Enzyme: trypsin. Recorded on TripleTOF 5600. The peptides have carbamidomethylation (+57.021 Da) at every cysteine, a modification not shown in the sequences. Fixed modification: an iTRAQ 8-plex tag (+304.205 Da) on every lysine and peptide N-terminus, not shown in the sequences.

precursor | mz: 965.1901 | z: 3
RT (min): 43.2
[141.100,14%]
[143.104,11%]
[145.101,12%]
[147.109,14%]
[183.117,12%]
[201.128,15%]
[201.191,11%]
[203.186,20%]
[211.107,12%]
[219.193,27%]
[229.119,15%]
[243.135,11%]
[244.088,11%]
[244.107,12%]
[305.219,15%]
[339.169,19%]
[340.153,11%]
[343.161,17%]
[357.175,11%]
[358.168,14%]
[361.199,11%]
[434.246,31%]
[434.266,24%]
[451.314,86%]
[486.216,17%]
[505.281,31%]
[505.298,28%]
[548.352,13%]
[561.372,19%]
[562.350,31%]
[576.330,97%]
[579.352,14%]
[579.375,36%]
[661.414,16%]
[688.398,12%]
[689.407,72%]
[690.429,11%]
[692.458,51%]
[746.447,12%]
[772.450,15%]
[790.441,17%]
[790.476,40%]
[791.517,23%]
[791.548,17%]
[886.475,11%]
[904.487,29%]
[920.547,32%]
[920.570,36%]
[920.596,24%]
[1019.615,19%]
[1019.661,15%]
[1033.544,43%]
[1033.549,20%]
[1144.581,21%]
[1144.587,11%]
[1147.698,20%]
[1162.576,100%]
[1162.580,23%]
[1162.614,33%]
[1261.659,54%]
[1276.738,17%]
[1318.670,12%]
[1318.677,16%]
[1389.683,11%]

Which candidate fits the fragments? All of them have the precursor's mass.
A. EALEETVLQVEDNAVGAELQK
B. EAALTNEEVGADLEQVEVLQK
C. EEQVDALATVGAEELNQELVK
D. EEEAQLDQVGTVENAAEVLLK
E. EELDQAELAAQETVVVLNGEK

B - EAALTNEEVGADLEQVEVLQK.

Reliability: almost certain
Annotation: {"y1 +K": 451.314, "y2 +Q": 579.375, "y3 +L": 692.458, "y4 +V": 791.517, "y5 +E": 920.570, "y7 +QV": 1147.698, "y8 +E": 1276.738, "b2 +EA": 505.298, "b3 +A": 576.330, "b4 +L": 689.407, "b5 +T": 790.476, "b6 +N": 904.487, "b7 +E": 1033.544, "b8 +E": 1162.580, "b9 +V": 1261.659, "b10 +G": 1318.677, "y2-NH3": 562.350, "b5-H2O": 772.450, "b8-H2O": 1144.581, "a4": 661.414, "int EV-H2O": 211.107, "int EV": 229.119, "int LE": 243.135, "int VGAD": 343.161, "int EQV": 357.175, "int DLEQ": 486.216}